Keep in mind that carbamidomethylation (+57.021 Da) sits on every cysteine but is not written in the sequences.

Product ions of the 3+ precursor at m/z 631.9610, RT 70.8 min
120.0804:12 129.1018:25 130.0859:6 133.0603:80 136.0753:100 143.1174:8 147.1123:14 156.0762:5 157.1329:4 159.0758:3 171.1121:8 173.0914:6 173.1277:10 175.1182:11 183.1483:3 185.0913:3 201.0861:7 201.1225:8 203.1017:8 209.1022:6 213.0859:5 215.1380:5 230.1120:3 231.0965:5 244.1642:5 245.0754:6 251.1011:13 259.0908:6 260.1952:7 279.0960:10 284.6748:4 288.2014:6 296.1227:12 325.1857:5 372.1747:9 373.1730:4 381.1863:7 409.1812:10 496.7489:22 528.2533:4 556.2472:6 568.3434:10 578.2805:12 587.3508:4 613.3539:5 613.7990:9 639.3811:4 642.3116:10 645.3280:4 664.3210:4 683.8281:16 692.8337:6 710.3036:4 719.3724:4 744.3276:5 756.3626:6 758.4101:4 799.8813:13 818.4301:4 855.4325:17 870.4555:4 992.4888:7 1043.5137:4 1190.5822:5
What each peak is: 133.06 -> y1 +N; 296.12 -> y2 +Y; 201.09 -> b2 +AE; 409.18 -> b4 +AH; 556.25 -> b5 +F; 756.36 -> b7 +SL; 855.43 -> b8 +V; 992.49 -> b9 +H; 496.75 -> b9^2; 578.28 -> b10^2 +Y; 613.80 -> b11^2 +A; 642.31 -> b12^2 +G; 692.83 -> b13^2 +T; 799.88 -> b15^2 +VD; 279.10 -> y2-NH3; 683.83 -> b13-H2O^2; 173.09 -> a2; 381.19 -> a4; 528.25 -> a5; 159.08 -> internal GT; 173.13 -> internal SL-CO; 201.12 -> internal SL; 209.10 -> internal AH; 230.11 -> internal AGT; 373.17 -> internal GTVD; 120.08 -> Imm-F; 136.08 -> Imm-Y
Match: AEAHFSLVHYAGTVDYN
How sure: near certain
Monoisotopic mass: 1892.8693 Da
Bonds covered: 12 of 16
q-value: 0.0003
Termini: one end was not made by the enzyme
Order not shown by the fragments: A1-E2, A3-H4, S6-L7, V14-D15

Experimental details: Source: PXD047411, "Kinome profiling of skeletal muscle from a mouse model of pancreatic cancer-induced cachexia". Sample from Mus musculus. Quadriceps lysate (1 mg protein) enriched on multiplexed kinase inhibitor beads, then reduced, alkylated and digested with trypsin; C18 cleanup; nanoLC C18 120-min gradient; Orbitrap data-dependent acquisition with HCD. Conditions of this sample: strain: C57BL/6J; material: quadriceps muscle; extract: multiplexed kinase inhibitor bead enrichment. The peptides come from proteins digested with trypsin. The fragmentation method was HCD, and the measurements were made on Q Exactive HF.